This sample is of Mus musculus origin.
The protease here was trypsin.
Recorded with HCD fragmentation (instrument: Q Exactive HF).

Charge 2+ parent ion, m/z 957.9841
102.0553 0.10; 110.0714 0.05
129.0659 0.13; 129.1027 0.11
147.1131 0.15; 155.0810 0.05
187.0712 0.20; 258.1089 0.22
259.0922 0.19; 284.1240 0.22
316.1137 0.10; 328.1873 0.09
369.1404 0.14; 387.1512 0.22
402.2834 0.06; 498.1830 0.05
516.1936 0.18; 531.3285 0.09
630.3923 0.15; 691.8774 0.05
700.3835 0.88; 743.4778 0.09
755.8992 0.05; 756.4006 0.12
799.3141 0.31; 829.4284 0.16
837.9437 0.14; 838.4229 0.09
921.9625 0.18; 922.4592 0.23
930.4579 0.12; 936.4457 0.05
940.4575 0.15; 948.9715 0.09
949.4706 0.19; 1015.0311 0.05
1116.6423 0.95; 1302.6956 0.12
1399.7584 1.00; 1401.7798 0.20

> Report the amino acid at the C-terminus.
K, lysine.

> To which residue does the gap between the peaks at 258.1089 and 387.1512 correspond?
Gap 129.0423: glutamate (E), residue mass 129.0426.

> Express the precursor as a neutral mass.
Mass (neutral) 1913.954 Da, computed as (m/z − 1.00728) × 2.

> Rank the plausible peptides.
AGEEEPGEPFEIVERVK
Assignment confidence: fairly confident
Close rivals: none in contention

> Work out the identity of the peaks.
y12 = 1399.7584, y9 = 1116.6423, y12++ = 700.3835, b8 = 799.3141, y16++ = 922.4592, internal EPG = 284.1240, b4 = 387.1512, b3 = 258.1089, internal GE = 187.0712, internal EE = 259.0922, parent-NH3++ = 949.4706, b5 = 516.1936, y14++ = 829.4284, y1 = 147.1131, y5 = 630.3923, b4-H2O = 369.1404, b2 = 129.0659, y11 = 1302.6956, y1-H2O = 129.1027, imm. E = 102.0553, internal GEE = 316.1137, parent-H2O++ = 948.9715, y6 = 743.4778, y4 = 531.3285, y3 = 402.2834, y13-H2O++ = 755.8992, b5-H2O = 498.1830, internal PG = 155.0810

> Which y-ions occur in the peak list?
y1, y3, y4, y5, y6, y9, y11, y12, y14 and y16.